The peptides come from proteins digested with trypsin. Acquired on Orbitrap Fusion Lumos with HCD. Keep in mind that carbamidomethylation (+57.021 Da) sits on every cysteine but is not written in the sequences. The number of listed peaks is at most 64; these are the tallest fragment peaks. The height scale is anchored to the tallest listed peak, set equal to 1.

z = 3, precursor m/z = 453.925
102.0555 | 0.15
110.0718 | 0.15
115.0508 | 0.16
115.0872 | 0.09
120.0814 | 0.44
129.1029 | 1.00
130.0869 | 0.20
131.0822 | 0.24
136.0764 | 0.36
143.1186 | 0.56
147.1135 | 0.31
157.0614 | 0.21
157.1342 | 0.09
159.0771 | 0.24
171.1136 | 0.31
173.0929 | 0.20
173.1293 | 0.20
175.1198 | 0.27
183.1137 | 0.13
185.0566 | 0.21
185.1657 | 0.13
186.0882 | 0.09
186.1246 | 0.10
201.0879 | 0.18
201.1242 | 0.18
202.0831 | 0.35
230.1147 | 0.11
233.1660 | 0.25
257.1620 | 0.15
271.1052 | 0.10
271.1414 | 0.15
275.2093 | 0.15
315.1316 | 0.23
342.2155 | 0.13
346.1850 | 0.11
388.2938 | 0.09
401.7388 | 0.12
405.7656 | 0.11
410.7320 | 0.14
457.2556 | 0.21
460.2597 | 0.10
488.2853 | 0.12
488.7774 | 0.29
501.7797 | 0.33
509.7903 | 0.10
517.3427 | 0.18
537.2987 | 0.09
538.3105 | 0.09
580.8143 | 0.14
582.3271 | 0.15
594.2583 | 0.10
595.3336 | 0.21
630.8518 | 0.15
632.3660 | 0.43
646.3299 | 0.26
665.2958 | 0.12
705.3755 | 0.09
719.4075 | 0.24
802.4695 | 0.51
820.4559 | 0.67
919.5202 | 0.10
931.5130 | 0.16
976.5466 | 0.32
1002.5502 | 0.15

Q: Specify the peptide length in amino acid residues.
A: Residue count: 14.

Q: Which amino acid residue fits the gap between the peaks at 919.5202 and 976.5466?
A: The interval measures 57.0264 and matches glycine (G), residue mass 57.0215.

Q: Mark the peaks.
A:
ion	m/z
y1	175.1198
y4	517.3427
y6	719.4075
y7	820.4559
y7 2+	410.7320
y8	919.5202
y9	976.5466
y9 2+	488.7774
y10 2+	538.3105
y12 2+	595.3336
y13 2+	630.8518
b2	171.1136
a2	143.1186
internal AGG	186.0882
internal GGVG	271.1414

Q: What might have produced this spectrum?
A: VAGGVGVTSDTLKR
Confidence: 99%

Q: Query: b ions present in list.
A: b2.

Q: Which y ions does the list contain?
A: y1, y4, y6, y7, y8, y9, y10, y12 and y13.

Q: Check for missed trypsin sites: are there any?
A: n = 1; after K13.

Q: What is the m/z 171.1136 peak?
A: At m/z 171.1136 the ion is b2, which denotes the first 2 residues (VA), charge 1+.